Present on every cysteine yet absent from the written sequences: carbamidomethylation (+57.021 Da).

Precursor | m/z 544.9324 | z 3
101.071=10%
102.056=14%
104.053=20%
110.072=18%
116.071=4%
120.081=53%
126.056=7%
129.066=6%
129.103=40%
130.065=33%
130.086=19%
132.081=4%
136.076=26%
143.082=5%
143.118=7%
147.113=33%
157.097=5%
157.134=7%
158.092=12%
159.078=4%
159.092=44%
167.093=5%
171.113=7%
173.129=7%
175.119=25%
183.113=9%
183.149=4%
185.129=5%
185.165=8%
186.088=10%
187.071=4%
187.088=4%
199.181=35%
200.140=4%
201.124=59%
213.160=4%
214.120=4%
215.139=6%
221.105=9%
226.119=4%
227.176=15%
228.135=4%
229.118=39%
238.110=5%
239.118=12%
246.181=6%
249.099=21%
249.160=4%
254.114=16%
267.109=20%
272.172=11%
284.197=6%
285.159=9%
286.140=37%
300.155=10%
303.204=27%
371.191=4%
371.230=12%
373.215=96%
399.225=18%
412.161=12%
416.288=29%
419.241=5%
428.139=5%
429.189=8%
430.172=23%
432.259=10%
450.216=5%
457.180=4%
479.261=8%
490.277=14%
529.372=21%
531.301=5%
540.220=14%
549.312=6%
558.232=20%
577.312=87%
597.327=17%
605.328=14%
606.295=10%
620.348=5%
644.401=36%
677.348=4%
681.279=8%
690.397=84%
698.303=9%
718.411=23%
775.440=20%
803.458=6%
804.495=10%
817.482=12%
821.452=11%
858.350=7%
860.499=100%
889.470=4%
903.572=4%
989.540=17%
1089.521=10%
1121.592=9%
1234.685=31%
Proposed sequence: EHYQWNMDIIGVK (prob. 0.99)
Modified residues: none | Bonds covered: 10 of 12 | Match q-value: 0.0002 | Protein: histidine--tRNA ligase (Tb06.4M18.280, Q584V0) | Residues: 166-178 | Protein's organism: Trypanosoma brucei | Observed mass: 1631.775 Da
Peak identities: 159.092 = imm. W; 129.103 = y1-H2O; 644.401 = y6; 147.113 = y1; 416.288 = y4; 303.204 = y3; 136.076 = imm. Y; 430.172 = b3; 249.099 = b2-H2O; 529.372 = y5; 558.232 = b4; 267.109 = b2; 775.440 = y7; 104.053 = imm. M; 130.086 = y1-NH3; 110.072 = imm. H; 399.225 = internal DIIG; 540.220 = b4-H2O; 102.056 = a1; 412.161 = b3-H2O; 101.071 = imm. Q; 429.189 = internal HYQ; 858.350 = b6; 284.197 = internal IIG; 246.181 = y2

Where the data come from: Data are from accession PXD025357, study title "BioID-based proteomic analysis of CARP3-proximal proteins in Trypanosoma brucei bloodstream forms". Taxon: Trypanosoma brucei. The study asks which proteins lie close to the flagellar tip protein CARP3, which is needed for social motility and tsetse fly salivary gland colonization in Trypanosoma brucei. Experimental condition: material: cells; time: bloodstream form. Enzymatic digestion was performed using trypsin. Instrument for these spectra: Q Exactive. Fragments with a clear isotope pattern were recalculated as singly charged ions.